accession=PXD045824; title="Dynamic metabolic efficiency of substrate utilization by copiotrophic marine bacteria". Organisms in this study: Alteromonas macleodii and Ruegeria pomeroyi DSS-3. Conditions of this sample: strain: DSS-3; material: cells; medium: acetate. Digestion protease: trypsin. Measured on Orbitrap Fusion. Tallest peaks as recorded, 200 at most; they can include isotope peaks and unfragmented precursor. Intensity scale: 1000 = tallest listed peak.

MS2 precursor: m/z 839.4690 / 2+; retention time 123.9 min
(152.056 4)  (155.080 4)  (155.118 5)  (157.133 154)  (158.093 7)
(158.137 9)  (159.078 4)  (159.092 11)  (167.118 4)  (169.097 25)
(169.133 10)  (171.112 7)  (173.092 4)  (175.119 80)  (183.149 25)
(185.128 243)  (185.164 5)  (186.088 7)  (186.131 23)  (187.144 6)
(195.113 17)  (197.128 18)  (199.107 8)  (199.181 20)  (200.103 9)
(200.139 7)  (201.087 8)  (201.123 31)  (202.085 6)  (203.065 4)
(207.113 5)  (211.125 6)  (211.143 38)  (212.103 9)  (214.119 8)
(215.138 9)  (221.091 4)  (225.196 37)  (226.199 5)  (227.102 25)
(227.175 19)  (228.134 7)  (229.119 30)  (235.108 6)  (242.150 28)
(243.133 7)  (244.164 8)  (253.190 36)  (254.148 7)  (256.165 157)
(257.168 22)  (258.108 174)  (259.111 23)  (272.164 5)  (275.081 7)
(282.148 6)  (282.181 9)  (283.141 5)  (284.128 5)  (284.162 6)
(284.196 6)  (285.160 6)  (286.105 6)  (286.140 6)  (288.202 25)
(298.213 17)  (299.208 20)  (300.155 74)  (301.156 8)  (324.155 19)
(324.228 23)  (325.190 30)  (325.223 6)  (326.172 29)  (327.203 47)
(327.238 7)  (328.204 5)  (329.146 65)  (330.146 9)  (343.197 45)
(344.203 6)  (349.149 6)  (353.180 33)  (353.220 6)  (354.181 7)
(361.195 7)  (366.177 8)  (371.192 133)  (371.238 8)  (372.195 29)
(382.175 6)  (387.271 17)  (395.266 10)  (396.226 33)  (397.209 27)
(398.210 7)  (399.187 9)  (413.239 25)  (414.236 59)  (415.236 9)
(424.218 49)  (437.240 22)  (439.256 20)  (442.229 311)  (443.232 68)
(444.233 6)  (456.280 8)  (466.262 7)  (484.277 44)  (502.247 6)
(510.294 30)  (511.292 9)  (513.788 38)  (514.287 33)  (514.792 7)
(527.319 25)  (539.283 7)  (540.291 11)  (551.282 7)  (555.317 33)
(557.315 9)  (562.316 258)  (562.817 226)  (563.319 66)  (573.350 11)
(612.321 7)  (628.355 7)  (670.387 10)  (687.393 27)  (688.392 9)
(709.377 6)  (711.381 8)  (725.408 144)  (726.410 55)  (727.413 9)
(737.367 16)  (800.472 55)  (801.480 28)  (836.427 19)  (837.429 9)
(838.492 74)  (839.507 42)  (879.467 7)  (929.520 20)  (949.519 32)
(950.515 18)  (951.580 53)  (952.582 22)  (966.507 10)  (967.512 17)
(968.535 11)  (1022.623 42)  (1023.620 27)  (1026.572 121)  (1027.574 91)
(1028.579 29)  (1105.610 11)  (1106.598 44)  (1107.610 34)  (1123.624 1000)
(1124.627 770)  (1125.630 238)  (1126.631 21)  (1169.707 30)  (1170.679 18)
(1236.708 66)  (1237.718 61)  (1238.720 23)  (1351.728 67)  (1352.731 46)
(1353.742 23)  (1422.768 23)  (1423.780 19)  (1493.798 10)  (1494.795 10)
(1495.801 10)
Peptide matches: {"AIAADIPPEINWVIR": "very high, 99%"}
Formula: C78H124N20O21
Theoretical neutral mass: 1676.9250 Da
Precursor error: -0.9 ppm
Intensity explained: 78%
Organism: Ruegeria pomeroyi
Observed mass: 1676.923 Da
Order taken from the database: A1-I2
Fragment assignments: 157.133 a2; 158.093 y1-NH3; 158.137 a2 iso1; 159.092 Imm-W; 167.118 b2-H2O; 175.119 y1; 183.149 int(IP-CO); 185.128 b2; 186.131 b2 iso1; 195.113 int(PP); 199.107 int(PE-CO); 200.139 int(IN-CO); 201.123 int(DI-CO); 211.143 int(IP); 215.138 int(EI-CO); 227.102 int(PE); 228.134 int(IN); 229.119 int(DI); 243.133 int(EI); 256.165 b3; 257.168 b3 iso1; 258.108 int(AAD); 259.111 int(AAD) iso1; 288.202 y2; 299.208 a4; 300.155 int(ADI); 301.156 int(ADI) iso1; 324.155 int(PPE); 326.172 int(DIP); 327.203 b4; 328.204 b4 iso1; 371.192 int(IAAD); 372.195 int(IAAD) iso1; 387.271 y3; 397.209 int(ADIP); 398.210 int(ADIP) iso1; 414.236 a5; 415.236 a5 iso1; 424.218 b5-H2O; 437.240 int(IPPE); 442.229 b5; 443.232 b5 iso1; 444.233 b5 iso2; 513.788 y8²⁺; 514.287 y8²⁺ iso1; 514.792 y8²⁺ iso2; 527.319 a6; 551.282 int(PPEIN); 555.317 b6; 562.316 y9²⁺; 562.817 y9²⁺ iso1; 563.319 y9²⁺ iso2; 573.350 y4; 687.393 y5; 688.392 y5 iso1; 800.472 y6; 801.480 y6 iso1; 929.520 y7; 1026.572 y8; 1027.574 y8 iso1; 1028.579 y8 iso2; 1106.598 y9-NH3; 1107.610 y9-NH3 iso1; 1123.624 y9; 1124.627 y9 iso1; 1125.630 y9 iso2; 1126.631 y9 iso3; 1236.708 y10; 1237.718 y10 iso1; 1238.720 y10 iso2; 1351.728 y11; 1352.731 y11 iso1; 1353.742 y11 iso2; 1422.768 y12; 1423.780 y12 iso1; 1493.798 y13; 1494.795 y13 iso1; 1495.801 y13 iso2